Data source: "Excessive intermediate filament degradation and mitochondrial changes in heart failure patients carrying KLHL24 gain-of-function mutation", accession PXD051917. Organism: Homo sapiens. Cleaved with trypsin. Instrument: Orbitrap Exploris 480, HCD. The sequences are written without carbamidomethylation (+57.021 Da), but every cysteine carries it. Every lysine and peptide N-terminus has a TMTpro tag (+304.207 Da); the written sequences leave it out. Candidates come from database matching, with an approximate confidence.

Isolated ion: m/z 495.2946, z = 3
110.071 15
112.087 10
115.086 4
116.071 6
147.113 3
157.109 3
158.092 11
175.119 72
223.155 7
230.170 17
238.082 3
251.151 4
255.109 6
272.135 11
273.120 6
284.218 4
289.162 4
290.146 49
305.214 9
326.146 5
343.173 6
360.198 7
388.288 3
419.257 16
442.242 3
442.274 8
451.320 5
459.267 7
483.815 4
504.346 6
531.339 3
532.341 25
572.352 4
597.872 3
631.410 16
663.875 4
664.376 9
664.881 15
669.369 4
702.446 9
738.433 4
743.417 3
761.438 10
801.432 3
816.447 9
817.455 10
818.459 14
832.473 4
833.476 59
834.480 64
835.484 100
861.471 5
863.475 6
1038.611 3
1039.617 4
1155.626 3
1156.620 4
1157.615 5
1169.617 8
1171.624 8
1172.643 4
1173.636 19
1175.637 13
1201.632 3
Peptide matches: {"KTQIDDR": "45%", "KTQLDDR": "45%"}
I/L variants: identical fragment masses.
Precursor neutral mass: 1482.862 Da
Fragment assignments (top candidate):
112.087,immonium R-NH3
157.109,y1-H2O
158.092,y1-NH3
175.119,y1
272.135,y2-H2O
273.120,y2-NH3
290.146,y2
305.214,cleaved tag
483.815,b3^2+
597.872,b5^2+